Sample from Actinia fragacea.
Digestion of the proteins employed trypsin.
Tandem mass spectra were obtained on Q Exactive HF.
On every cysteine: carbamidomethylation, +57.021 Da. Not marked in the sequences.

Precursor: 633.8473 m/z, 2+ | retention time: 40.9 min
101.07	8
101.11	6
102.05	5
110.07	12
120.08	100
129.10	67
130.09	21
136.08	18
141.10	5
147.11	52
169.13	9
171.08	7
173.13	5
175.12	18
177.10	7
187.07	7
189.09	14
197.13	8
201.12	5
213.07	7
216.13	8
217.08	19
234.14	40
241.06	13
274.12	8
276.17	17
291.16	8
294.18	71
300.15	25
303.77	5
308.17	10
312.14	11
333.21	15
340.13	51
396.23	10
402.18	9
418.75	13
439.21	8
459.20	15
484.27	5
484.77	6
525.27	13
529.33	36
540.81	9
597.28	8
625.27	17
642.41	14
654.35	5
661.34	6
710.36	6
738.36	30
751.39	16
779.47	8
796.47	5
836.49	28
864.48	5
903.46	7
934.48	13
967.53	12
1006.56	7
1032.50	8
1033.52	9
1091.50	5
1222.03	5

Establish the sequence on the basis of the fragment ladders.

Precursor neutral mass is 1265.680 Da (m/z 633.8473, charge state 2+).

The y ladder begins at 19.018 (water plus a proton) and is read from the C-terminus:
y1 147.11: +128.09 = K
y2 234.14: +87.03 = S
y3 333.21: +99.07 = V
y5 529.33: +196.12 = maybe P + V; order not shown
y6 642.41: +113.08 = L/I
y7 779.47: +137.06 = H
y8 836.49: +57.02 = G
y9 967.53: +131.04 = M
From the last y ion to the whole peptide (MH+): 299.16 = maybe L/I + W; order not shown

b series, reading in from the N-terminus, initial value a proton (1.007):
b 187.07: +186.06 = maybe W, or A + D, or E + G; order not shown
b 300.15: +113.08 = L/I
b 625.27: +325.12 = a stretch of undetermined residues
b 738.36: +113.09 = L/I
b 934.48: +196.12 = maybe P + V; order not shown
Whole peptide (MH+, less water) minus the last b ion: 314.20 = a stretch of undetermined residues

Combined: {186.06}LMGHL{196.12}VSK. These steps give only the mass of each gap. L stands for leucine or isoleucine, which have the same mass.

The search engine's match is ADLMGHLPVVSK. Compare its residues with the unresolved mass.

The gap of 186.06 is AD, calculated 186.064.
The gap of 196.12 is PV, calculated 196.121.
Peptide mass: 1265.680 Da (calculated).

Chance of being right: 0.99
Fragment assignments: K immonium at 101.11, H immonium at 110.07, y1-H2O at 129.10, y1-NH3 at 130.09, y1 at 147.11, b2 at 187.07, y2-H2O at 216.13, y2 at 234.14, b3 at 300.15, internal GHL at 308.17, y3 at 333.21, y8 2+ at 418.75, internal LMGH at 439.21, y9 2+ at 484.27, y9 2+ isotope at 484.77, y5 at 529.33, y10 2+ at 540.81, a6 at 597.28, b6 at 625.27, y6 at 642.41, a7 at 710.36, b7 at 738.36, y7 at 779.47, y8 at 836.49, b9 at 934.48, y9 at 967.53